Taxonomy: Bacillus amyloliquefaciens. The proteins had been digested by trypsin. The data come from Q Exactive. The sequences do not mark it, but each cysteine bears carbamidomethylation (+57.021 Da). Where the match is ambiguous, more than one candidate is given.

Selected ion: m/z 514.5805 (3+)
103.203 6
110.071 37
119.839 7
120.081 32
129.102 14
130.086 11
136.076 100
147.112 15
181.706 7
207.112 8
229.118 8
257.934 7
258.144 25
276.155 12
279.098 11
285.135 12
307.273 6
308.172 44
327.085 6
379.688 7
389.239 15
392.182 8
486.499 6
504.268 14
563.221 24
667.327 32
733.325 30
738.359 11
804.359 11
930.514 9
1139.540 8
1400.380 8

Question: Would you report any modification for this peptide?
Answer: Negative.

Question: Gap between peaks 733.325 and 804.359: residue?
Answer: Delta = 71.034; match: alanine (A) (residue mass 71.037).

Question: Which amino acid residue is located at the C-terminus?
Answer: K, lysine.

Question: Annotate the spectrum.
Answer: {"110.07": "immonium H", "120.08": "immonium F", "129.10": "y1-H2O", "130.09": "y1-NH3", "136.08": "immonium Y", "147.11": "y1", "229.12": "int(DL)", "258.14": "y2-H2O", "276.16": "y2", "279.10": "int(YD)", "285.14": "int(HF)", "308.17": "b3", "389.24": "y3", "392.18": "int(YDL)", "504.27": "y4", "563.22": "int(HFYD)", "667.33": "y5", "733.33": "b6", "738.36": "y6", "804.36": "b7"}

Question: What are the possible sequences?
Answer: AVHFYDAAYDLEK
Reliability: 99%

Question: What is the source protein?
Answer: UPF0342 protein PV946_11575 (PV946_11575, A0AAP3YFE3), residues 2 to 14.

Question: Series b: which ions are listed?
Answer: b3, b6 and b7.